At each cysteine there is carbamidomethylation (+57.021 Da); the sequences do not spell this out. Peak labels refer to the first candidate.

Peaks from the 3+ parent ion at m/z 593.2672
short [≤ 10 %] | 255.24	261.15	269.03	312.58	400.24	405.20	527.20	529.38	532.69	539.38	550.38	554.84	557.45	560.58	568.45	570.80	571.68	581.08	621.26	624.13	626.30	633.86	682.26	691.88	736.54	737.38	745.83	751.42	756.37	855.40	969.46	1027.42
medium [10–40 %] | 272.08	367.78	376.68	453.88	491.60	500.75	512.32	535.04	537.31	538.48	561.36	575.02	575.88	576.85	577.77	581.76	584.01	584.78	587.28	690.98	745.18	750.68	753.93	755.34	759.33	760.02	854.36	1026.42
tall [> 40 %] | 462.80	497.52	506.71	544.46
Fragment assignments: 261.15 is y2 | 626.30 is y5 | 755.34 is y6 | 854.36 is y7 | 969.46 is y8 | 1026.42 is y9 | 621.26 is y11²⁺ | 753.93 is y13²⁺ | 272.08 is b2 | 400.24 is b3 | 537.31 is b4 | 624.13 is b5 | 312.58 is b5²⁺ | 376.68 is b6²⁺ | 405.20 is b7²⁺ | 462.80 is b8²⁺ | 576.85 is b10²⁺ | 633.86 is b11²⁺ | 690.98 is b12²⁺ | 759.33 is b13²⁺ | 506.71 is b13³⁺ | 544.46 is b14³⁺ | 453.88 is b8-H2O²⁺ | 512.32 is y4 or b9²⁺ | 587.28 is p-H2O³⁺ | 756.37 is y6 iso1 | 855.40 is y7 iso1 | 1027.42 is y9 iso1
Candidate peptides:
1) RDQHSQGDVENNHIE, 99%
Calculated monoisotopic mass: 1776.7776 Da
Precursor error: +1.2 ppm
Share of listed intensity explained: 55%
Bonds covered: 13 of 14
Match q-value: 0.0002
Precursor neutral mass: 1776.780 Da
Specificity: one end was not made by the enzyme

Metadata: Sample conditions: run type: standard; material: synthetic tryptic peptide pool. Mass spectrometer: Orbitrap Fusion ETD. Fragmentation method: CID. Fragment tolerance: 0.5 m/z. Material: synthetic peptides.